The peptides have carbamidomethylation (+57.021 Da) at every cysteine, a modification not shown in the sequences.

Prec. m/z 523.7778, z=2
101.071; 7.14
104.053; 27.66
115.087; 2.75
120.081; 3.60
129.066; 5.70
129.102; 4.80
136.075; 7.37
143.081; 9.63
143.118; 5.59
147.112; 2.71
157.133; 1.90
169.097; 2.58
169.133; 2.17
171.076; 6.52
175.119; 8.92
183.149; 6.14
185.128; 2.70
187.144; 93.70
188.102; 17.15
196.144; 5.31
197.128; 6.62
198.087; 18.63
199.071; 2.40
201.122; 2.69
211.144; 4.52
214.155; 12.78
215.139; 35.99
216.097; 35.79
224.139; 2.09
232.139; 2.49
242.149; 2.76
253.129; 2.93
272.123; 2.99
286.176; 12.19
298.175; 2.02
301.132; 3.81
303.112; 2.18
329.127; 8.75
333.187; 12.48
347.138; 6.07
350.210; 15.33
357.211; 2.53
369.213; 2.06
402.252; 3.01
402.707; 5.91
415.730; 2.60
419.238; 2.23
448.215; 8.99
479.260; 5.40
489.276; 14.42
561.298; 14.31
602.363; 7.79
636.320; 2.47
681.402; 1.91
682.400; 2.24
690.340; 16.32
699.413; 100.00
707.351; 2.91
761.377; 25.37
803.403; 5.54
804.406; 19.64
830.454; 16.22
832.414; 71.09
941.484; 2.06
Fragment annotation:
mz,ion
175.119,y1 +R
333.187,y3 +AS
448.215,y4 +D
561.298,y5 +L
690.340,y6 +E
761.377,y7 +A
832.414,y8 +A
215.139,b2 +TL
286.176,b3 +A
357.211,b4 +A
197.128,b2-18
187.144,a2
115.087,int. AA-28
143.081,int. AA
157.133,int. LA-28
185.128,int. LA
272.123,int. AAE
Proposed peptide: TLAAELDASR
P(correct): 99%
Modified residues: none; Formula: C43H75N13O17; Theoretical neutral mass: 1045.5404 Da; Mass error: +0.6 ppm; Matched intensity: 44%; Bond coverage: 7 of 9; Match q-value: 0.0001; Neutral mass: 1045.541 Da; Order not fixed by the main ion series: T1-L2, A8-S9
Probably co-isolated: NTMPLSAVGR (2+), giving b2 216.097, y2 232.139, b3 347.138, y5 489.276, y6 602.363, y7 699.413, y8 830.454

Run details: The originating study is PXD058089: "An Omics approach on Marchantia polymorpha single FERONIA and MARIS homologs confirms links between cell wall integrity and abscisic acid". Sampled organism(s): Marchantia polymorpha. Experimental condition: run type: fraction series; material: thallus with rhizoids; pooled conditions: Tak-1, Tak-2, Mpfer-1, Mpmri-1; extract: strong cation exchange fractionation; fraction: SCX fraction 6. The protein sample was treated with trypsin for digestion. Data were collected with HCD fragmentation on Q Exactive Plus.